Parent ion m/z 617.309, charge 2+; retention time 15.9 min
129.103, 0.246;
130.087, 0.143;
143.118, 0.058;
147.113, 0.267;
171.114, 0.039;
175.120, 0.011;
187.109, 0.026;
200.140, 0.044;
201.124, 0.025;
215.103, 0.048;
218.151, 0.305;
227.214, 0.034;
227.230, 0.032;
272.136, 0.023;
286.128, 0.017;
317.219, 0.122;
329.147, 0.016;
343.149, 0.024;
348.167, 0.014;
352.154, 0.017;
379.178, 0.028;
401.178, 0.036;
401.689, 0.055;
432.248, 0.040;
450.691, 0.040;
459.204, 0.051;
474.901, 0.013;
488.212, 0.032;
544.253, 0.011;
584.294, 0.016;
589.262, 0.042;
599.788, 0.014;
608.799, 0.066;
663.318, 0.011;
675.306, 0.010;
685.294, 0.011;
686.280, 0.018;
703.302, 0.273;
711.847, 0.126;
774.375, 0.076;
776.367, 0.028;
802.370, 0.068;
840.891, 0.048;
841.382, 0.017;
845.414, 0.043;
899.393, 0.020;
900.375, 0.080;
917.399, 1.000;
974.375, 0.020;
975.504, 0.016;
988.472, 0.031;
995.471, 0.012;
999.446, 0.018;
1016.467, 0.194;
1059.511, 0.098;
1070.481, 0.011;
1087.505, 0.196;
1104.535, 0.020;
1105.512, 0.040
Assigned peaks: 147.113 (y1 +K), 218.151 (y2 +A), 317.219 (y3 +V), 432.248 (y4 +D), 272.136 (b2 +RD), 401.178 (b3 +E), 488.212 (b4 +S), 589.262 (b5 +T), 703.302 (b6 +N), 352.154 (b6++), 802.370 (b7 +V), 401.689 (b7++), 917.399 (b8 +D), 459.204 (b8++), 1016.467 (b9 +V), 1087.505 (b10 +A), 544.253 (b10++), 129.103 (y1-H2O), 130.087 (y1-NH3), 200.140 (y2-H2O), 201.124 (y2-NH3), 286.128 (b5-H2O++), 685.294 (b6-H2O), 686.280 (b6-NH3), 343.149 (b6-H2O++), 899.393 (b8-H2O), 900.375 (b8-NH3), 450.691 (b8-NH3++), 999.446 (b9-NH3), 1070.481 (b10-NH3), 675.306 (a6), 774.375 (a7), 988.472 (a9), 1059.511 (a10), 608.799 (precursor-NH3++), 143.118 (internal VA-CO), 171.114 (internal VA), 187.109 (internal VD-CO), 215.103 (internal VD), 329.147 (internal NVD)
Call: RDESTNVDVAK
Conf.: almost certain, 99%
Modifications: none | Chemical formula: C49H84N16O21 | Calculated mass: 1232.5997 Da | Explained intensity: 88% | Cleavages seen: 9 of 10 | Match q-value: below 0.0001 | Protein match: Annexin (anxa3b, A8E5E5) | Residues: 180-190 | Neutral mass: 1232.603 Da | Residues the ladder does not order: R1-D2

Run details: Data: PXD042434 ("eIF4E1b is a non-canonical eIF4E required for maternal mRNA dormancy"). Material from Danio rerio was analysed. Proteins were cut into peptides with trypsin. Dissociation method: HCD.